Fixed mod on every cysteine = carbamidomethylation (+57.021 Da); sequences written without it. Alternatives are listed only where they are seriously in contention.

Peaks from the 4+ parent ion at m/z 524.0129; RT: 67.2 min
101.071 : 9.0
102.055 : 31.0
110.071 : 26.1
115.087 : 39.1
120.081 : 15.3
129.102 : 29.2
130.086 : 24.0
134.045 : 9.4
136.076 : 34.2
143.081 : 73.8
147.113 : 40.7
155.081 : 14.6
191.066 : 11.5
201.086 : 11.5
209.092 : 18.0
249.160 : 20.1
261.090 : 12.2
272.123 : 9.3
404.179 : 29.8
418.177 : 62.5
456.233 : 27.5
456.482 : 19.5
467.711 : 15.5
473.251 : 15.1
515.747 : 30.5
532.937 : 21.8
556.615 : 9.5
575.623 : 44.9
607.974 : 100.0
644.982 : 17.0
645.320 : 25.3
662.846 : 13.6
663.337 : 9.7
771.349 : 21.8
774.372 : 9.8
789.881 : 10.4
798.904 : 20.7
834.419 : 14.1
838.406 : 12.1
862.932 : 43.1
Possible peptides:
#1 AAEPGAGSQHLEVRDEVAEK (0.90)
Modifications: none
Chemical formula: C87H141N27O33
Error: +1.9 ppm
Share of listed intensity explained: 64%
Protein match: DNA replication licensing factor MCM6 (MCM6, Q14566)
Protein positions: 6-25
Organism: Homo sapiens
Observed mass: 2092.022 Da
Order not shown by the fragments: G7-Q9, H10-E12, V13-E19
Explained peaks: 101.071 = Imm-Q | 102.055 = Imm-E | 110.071 = Imm-H | 115.087 = a2 | 129.102 = y1-H2O | 130.086 = y1-NH3 | 143.081 = b2 | 147.113 = y1 | 155.081 = PG internal | 201.086 = AE internal | 272.123 = b3 | 456.233 = y17(4+) | 456.482 = y17(4+) isotope | 473.251 = y8(2+) | 532.937 = y14(3+) | 556.615 = y15(3+) | 575.623 = y16(3+) | 607.974 = y17(3+) | 662.846 = y11(2+) | 798.904 = y14(2+) | 834.419 = y15(2+) | 862.932 = y16(2+)

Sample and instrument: Taxon: Homo sapiens. Conditions of this sample: material: colorectal tissue, microdissected cells (FFPE); clinical group: cancer. Fragmentation used: HCD.